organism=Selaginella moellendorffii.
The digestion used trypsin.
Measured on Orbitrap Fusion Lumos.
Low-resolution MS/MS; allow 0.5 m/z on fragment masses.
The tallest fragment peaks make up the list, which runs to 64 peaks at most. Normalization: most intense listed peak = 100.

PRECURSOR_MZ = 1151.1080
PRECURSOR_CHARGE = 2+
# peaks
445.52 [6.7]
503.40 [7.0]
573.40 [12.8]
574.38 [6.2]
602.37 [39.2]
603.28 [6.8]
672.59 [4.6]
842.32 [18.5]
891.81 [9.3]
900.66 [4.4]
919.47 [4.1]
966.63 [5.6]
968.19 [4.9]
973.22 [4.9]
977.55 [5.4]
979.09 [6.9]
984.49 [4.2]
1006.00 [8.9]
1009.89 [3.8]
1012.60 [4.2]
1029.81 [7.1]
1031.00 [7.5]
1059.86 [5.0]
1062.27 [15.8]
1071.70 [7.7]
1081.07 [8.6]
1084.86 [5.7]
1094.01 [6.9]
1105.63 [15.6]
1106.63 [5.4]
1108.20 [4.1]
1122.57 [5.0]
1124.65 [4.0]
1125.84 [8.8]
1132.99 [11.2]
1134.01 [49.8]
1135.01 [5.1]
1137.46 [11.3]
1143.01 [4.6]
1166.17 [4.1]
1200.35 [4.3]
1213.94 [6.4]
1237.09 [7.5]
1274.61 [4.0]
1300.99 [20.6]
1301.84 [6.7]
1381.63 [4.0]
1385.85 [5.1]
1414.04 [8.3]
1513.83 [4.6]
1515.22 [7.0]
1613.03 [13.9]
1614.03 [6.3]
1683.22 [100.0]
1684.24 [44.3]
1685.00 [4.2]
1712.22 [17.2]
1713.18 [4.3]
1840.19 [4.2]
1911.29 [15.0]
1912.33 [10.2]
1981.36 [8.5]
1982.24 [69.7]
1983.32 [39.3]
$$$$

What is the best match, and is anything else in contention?
QLDYVPATISALEEVVQAAAGR
Confidence: 99%

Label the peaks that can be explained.
445.52 y5 | 503.40 b4-17 | 573.40 y6 | 574.38 y6 M+1 | 602.37 b5-17 | 603.28 b5-17 M+1 | 672.59 y7 | 842.32 y17^2 | 891.81 y18^2 | 900.66 y9 | 973.22 y19^2 | 1012.60 y10-17 | 1029.81 y10 | 1031.00 y20^2 | 1071.70 b10-17 | 1125.84 y11-17 | 1213.94 y12 | 1300.99 y13 | 1301.84 y13 M+1 | 1414.04 y14 | 1513.83 b14-17 | 1515.22 y15 | 1613.03 b15-17 | 1614.03 b15-17 M+1 | 1683.22 y17 | 1684.24 y17 M+1 | 1712.22 b16-17 | 1713.18 b16-17 M+1 | 1840.19 b17-17 | 1911.29 b18-17 | 1912.33 b18-17 M+1 | 1981.36 b19-18 | 1982.24 b19-17 | 1983.32 b19-17 M+1